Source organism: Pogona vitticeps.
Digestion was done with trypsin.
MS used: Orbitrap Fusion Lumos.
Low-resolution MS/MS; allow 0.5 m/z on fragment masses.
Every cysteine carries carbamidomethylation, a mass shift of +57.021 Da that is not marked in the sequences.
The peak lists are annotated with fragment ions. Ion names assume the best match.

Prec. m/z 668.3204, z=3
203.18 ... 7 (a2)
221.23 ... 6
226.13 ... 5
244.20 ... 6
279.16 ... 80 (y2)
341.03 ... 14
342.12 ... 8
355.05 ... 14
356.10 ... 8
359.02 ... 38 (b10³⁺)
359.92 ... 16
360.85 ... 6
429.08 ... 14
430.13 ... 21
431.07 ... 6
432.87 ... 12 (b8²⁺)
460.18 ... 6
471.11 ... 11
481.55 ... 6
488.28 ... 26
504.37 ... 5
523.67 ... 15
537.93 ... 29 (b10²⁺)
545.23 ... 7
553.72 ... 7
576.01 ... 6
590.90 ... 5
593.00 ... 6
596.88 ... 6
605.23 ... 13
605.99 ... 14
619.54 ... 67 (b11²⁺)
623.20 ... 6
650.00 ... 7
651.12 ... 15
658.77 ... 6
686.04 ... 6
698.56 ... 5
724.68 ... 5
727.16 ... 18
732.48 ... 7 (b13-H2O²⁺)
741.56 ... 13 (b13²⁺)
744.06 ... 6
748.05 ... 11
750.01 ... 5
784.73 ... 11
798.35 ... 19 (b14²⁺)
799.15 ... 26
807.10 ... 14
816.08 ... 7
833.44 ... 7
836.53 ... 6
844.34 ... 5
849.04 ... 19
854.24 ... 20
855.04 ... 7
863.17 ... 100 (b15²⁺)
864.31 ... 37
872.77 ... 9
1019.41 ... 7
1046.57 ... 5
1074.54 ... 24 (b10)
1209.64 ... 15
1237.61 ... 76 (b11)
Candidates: {"MVPRDAGHPLYPFNEPY": "almost certain"}
Modifications: none
Formula: C93H131N23O25S
Calculated monoisotopic mass: 2001.9407 Da
Intensity explained: 47%
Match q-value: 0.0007
Organism: Pogona vitticeps
Order not fixed by the main ion series: M1-H8, P9-L10, P12-F13, P16-Y17